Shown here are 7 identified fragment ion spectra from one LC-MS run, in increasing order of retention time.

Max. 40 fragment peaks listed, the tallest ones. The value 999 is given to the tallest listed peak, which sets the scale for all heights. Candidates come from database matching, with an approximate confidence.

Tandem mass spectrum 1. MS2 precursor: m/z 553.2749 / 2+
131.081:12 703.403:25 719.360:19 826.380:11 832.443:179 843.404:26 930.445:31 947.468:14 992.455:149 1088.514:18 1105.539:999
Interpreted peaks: 1105.539 p; 832.443 y6; 930.445 y7-NH3; 843.404 b7; 703.403 y5; 947.468 y7; 131.081 a2; 826.380 b7-NH3
Sequence: SADERQRML [very high, 99%]
Chemical formula: C43H76N16O16S | Explained intensity: 87% | Source protein: E3 ubiquitin-protein ligase AMFR (AMFR, Q9UKV5) | Order taken from the database: S1-A2, R5-R7, M8-L9

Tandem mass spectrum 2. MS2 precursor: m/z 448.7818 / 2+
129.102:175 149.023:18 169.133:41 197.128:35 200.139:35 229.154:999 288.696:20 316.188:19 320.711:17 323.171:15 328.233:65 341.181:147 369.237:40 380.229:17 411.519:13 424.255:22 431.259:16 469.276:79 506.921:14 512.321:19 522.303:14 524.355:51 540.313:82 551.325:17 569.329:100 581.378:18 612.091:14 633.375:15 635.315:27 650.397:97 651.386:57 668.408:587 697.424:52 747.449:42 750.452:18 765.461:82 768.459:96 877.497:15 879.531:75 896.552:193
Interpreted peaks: 229.154 y2; 668.408 b7; 896.552 p; 341.181 internal PVGS; 569.329 y6; 650.397 b7-H2O; 768.459 y8; 765.461 b8; 328.233 b3; 651.386 b7-NH3; 697.424 y7; 524.355 b5; 747.449 b8-H2O; 169.133 internal PV-CO; 197.128 internal PV; 200.139 b2; 316.188 y3; 581.378 b6; 750.452 y8-H2O
Sequence: KAKPVGSPL [very high, 99%]
Chemical formula: C41H73N11O11 | Explained intensity: 79% | Source protein: PHD finger protein 3 (PHF3, Q92576) | Order taken from the database: P4-V5

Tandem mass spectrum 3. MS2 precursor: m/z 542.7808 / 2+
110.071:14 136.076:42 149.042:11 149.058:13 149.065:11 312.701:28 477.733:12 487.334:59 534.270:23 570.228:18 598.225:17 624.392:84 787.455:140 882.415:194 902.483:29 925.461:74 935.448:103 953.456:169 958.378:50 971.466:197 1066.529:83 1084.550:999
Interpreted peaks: 1084.550 p; 882.415 b7; 953.456 b8; 787.455 y6; 935.448 b8-H2O; 624.392 y5; 925.461 a8; 487.334 y4; 136.076 immonium Y; 902.483 y7; 312.701 y5^2+; 534.270 p-NH3^2+; 570.228 a5; 598.225 b5; 110.071 immonium H
Sequence: (pyro)-QADYHRKAL [very high, 99%]
Chemical formula: C48H73N15O14 | Explained intensity: 84% | Source protein: Rho GTPase-activating protein 17 (ARHGAP17, Q68EM7) | Order taken from the database: Q1-A2, R6-K7

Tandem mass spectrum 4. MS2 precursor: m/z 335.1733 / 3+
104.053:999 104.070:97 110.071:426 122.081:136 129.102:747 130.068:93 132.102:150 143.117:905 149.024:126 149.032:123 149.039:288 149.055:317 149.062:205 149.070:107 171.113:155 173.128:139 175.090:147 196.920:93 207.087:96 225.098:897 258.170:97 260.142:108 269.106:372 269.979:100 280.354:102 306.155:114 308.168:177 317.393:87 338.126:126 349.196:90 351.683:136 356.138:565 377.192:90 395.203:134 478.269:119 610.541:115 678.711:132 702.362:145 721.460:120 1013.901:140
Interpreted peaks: 104.053 immonium M; 356.138 internal SHM; 110.071 immonium H; 308.168 y5^2+; 132.102 y1; 175.090 a2; 702.362 y6; 351.683 y6^2+; 395.203 internal AVSH; 338.126 internal SHM-H2O; 478.269 y4
Sequence: MAVSHMKSL [very high, 99%]
Chemical formula: C42H74N12O12S2 | Explained intensity: 34% | Source protein: Aryl hydrocarbon receptor nuclear translocator (ARNT, P27540) | Order taken from the database: M1-V3, M6-S8

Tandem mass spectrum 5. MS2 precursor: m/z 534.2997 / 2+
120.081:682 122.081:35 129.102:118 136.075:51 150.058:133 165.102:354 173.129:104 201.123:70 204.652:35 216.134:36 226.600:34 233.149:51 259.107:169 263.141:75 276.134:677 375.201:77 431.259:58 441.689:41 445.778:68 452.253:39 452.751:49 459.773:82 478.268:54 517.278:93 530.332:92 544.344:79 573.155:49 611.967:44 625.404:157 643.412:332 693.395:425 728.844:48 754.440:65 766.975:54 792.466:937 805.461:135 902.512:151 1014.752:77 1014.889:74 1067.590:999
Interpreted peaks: 1067.590 p; 792.466 y7; 120.081 immonium F; 276.134 b2; 693.395 y6; 259.107 b2-NH3; 902.512 y8-H2O; 805.461 b7; 150.058 y1; 459.773 b8^2+; 375.201 b3; 263.141 y2; 431.259 internal SKSK; 478.268 y4; 452.253 y8-NH3^2+; 216.134 internal SK
Sequence: FQVSKSKIM [very high, 99%]
Chemical formula: C48H82N12O13S | Explained intensity: 68% | Source protein: Riboflavin kinase (RFK, Q969G6) | Order taken from the database: F1-Q2, S4-K5, S6-K7

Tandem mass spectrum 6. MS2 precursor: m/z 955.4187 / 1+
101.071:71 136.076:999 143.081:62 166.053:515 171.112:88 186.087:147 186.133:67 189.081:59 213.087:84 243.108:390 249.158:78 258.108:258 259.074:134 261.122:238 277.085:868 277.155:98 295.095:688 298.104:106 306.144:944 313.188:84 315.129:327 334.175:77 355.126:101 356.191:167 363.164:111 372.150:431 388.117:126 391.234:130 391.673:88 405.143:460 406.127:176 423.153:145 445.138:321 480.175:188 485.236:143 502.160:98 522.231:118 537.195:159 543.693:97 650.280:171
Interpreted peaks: 136.076 immonium Y; 306.144 b3; 277.085 y2-H2O; 295.095 y2; 166.053 y1; 405.143 y3-H2O; 372.150 internal GGQE; 243.108 internal GGQ; 315.129 internal GQE; 258.108 internal QE; 480.175 y4; 650.280 y6; 356.191 internal LGGQ; 537.195 y5; 186.087 internal GQ; 423.153 y3; 277.155 internal YL; 171.112 internal LG; 249.158 internal YL-CO; 334.175 internal YLG; 101.071 immonium Q; 143.081 b2
Sequence: AAYLGGQEM(ox) [very high, 99%]
Chemical formula: C40H62N10O15S | Explained intensity: 76% | Source protein: Lipid droplet-associated hydrolase (LDAH, Q9H6V9) | Order taken from the database: none

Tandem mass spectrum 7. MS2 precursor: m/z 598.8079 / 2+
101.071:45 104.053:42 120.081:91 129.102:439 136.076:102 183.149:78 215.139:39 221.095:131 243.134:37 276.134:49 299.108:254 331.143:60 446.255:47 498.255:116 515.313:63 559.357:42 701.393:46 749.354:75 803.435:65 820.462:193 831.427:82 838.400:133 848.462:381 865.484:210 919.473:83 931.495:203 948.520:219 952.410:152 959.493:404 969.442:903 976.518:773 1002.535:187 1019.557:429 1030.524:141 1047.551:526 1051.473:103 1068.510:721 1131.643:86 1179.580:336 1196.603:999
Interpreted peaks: 1196.603 p; 969.442 y7; 976.518 b7; 1068.510 y8; 1047.551 b8; 1019.557 a8; 959.493 b7-NH3; 848.462 b6; 948.520 a7; 820.462 a6; 952.410 y7-NH3; 1030.524 b8-NH3; 838.400 y6; 221.095 y2; 1051.473 y8-NH3; 120.081 immonium F; 831.427 b6-NH3; 515.313 b4; 331.143 y3-H2O; 276.134 internal FQ; 701.393 b5; 101.071 immonium Q; 104.053 immonium M
Sequence: KVMRWFQAM [very high, 99%]
Chemical formula: C55H85N15O11S2 | Explained intensity: 74% | Source protein: Interleukin-32 (IL32, P24001) | Order taken from the database: none

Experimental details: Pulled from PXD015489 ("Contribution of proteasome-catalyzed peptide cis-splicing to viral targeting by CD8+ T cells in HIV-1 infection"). Species: Homo sapiens. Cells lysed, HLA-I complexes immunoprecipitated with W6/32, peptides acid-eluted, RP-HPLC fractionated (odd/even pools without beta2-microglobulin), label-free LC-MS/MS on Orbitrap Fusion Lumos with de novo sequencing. Experimental condition: strain: CD4.221 HLA-C*03:03 transfectant; material: B cell line cells; treatment: HIV-1 NL4-3 infection; extract: HLA class I-bound peptides (W6/32 immunoprecipitation). The peptides were not produced by a protease digestion step. Spectra were acquired on Orbitrap Fusion Lumos.